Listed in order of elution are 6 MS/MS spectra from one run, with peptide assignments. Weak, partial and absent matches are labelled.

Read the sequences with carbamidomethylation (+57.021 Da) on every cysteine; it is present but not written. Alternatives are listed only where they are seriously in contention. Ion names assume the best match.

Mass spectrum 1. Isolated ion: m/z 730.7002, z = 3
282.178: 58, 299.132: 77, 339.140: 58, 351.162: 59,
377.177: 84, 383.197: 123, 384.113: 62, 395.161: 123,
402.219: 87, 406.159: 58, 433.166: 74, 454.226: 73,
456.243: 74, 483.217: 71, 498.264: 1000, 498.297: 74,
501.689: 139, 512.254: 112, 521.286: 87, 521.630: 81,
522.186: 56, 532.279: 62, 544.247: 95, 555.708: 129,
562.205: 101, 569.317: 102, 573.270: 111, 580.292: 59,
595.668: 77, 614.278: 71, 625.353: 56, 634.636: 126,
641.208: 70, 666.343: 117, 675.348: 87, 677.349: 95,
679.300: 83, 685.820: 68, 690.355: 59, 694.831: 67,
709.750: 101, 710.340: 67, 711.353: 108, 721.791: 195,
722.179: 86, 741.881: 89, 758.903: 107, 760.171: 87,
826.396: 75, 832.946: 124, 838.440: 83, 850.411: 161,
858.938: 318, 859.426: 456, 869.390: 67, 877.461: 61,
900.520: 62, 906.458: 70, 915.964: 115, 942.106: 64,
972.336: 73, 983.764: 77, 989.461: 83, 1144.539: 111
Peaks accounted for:
* 383.20 = y3-H2O+
* 406.16 = FEE internal
* 456.24 = b5-H2O+
* 498.26 = y4+
* 569.32 = y10++
* 677.35 = y12++
* 690.36 = b7-H2O+
* 710.34 = y6+
* 741.88 = y13++
* 838.44 = y7+
* 850.41 = y15-NH3++
* 858.94 = y15++
* 906.46 = y16-H2O++
Candidate: ASTTISFEESSIVKPDPPER, probability 0.90

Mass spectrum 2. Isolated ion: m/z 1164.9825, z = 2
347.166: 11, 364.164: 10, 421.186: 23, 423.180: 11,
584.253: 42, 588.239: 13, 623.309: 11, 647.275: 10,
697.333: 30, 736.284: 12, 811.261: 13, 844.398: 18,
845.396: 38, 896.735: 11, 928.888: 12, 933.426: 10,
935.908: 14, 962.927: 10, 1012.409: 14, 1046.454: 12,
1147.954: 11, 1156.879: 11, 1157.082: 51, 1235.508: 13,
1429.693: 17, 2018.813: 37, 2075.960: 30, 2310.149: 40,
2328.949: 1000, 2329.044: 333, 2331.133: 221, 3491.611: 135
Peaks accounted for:
* 364.16 = y3+
* 421.19 = y4+
* 584.25 = y5+
* 588.24 = b4+
* 697.33 = y6+
* 844.40 = y7+
* 2018.81 = y17+
* 2328.95 = precursor+
Candidate: YFYNSSSM[Oxidation]SCELFIYGGCK, probability 0.90

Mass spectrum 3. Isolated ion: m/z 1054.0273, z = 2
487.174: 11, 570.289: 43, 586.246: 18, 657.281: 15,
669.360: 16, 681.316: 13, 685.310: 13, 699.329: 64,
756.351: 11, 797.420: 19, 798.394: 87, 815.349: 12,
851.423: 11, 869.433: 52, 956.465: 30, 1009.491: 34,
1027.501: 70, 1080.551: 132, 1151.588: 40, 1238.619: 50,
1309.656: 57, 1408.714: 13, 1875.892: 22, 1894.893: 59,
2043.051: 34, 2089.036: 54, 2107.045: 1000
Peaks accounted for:
* 570.29 = b7+
* 669.36 = y5+
* 681.32 = b8-H2O+
* 699.33 = b8+
* 797.42 = y6+
* 798.39 = b9+
* 851.42 = b10-H2O+
* 869.43 = b10+
* 956.47 = b11+
* 1009.49 = b12-H2O+
* 1027.50 = b12+
* 1080.55 = y8+
* 1151.59 = y9+
* 1238.62 = y10+
* 1309.66 = y11+
* 1408.71 = y12+
* 1894.89 = y18+
* 2107.05 = precursor+
Candidate: IVGGDGAEVASAPWQVM[Oxidation]LYK, probability 0.90

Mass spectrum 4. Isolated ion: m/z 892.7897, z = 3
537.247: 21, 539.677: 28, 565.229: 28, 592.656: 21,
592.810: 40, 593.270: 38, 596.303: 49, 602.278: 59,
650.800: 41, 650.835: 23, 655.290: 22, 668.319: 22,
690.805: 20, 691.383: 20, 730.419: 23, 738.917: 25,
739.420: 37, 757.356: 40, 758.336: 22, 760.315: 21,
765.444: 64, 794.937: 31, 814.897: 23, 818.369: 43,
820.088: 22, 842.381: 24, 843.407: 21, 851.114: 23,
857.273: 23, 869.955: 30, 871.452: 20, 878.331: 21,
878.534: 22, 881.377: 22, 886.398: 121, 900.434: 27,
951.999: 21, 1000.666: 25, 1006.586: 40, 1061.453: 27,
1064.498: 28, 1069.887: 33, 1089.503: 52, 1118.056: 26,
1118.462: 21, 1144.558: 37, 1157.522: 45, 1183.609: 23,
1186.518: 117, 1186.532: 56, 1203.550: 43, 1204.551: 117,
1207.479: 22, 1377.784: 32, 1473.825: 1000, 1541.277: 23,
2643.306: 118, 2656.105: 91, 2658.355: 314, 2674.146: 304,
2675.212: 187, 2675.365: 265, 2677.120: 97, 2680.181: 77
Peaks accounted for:
* 565.23 = b5+
* 593.27 = b10-H2O++
* 596.30 = PPSSVQ internal
* 602.28 = b10++
* 650.80 = b11++
* 690.81 = b12-NH3++
* 757.36 = b7-H2O+
* 758.34 = b7-NH3+
* 765.44 = y6+
* 878.53 = y7+
* 886.40 = b8-NH3+
* 1006.59 = y8+
* 1089.50 = b9+
* 1186.53 = b10-NH3+
* 1203.55 = b10+
* 1473.83 = y13+
Candidate: QPDSHPIQWNPPSSVQITQYILK, probability 0.90

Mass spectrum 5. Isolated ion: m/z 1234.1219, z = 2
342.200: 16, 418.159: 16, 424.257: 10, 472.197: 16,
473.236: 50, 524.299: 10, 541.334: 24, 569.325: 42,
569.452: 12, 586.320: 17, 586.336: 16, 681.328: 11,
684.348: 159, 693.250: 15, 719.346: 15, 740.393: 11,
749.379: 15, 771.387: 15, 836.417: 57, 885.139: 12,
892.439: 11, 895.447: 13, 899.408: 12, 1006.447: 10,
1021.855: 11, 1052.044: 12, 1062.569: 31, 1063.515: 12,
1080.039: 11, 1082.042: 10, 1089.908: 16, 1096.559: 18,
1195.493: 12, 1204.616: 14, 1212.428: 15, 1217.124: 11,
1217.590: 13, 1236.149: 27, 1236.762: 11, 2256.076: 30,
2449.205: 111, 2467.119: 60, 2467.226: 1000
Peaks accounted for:
* 342.20 = b3+
* 472.20 = ENLD internal
* 473.24 = y3+
* 541.33 = a5+
* 569.33 = b5+
* 586.32 = y4+
* 684.35 = b6+
* 749.38 = y5+
* 836.42 = y6+
* 892.44 = y14++
* 895.45 = b8+
* 1062.57 = y8+
* 1063.52 = y17++
* 2467.23 = precursor+
Candidate: LVENLDPNTVM[Oxidation]YLISYIYYK, probability 0.90

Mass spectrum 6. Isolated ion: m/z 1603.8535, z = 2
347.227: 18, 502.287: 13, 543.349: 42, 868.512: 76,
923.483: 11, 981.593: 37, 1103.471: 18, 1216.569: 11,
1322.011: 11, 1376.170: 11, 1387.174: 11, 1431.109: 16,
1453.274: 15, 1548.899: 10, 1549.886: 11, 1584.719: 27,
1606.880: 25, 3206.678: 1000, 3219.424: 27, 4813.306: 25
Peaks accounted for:
* 347.23 = y3+
* 543.35 = y5+
* 868.51 = y8+
* 981.59 = y9+
* 1103.47 = b11+
* 1216.57 = b12+
* 1548.90 = y14+
* 3206.68 = precursor+
Candidate: DAETQTDASIAIEIVTPEDIILPLDPVSLK, probability 0.60

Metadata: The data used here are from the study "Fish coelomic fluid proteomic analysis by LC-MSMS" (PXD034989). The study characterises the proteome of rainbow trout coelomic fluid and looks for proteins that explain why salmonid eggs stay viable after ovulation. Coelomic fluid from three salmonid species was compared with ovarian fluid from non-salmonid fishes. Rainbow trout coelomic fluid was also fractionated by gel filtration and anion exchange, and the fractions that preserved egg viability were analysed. Cleavage enzyme: trypsin. Instrument used: timsTOF Pro.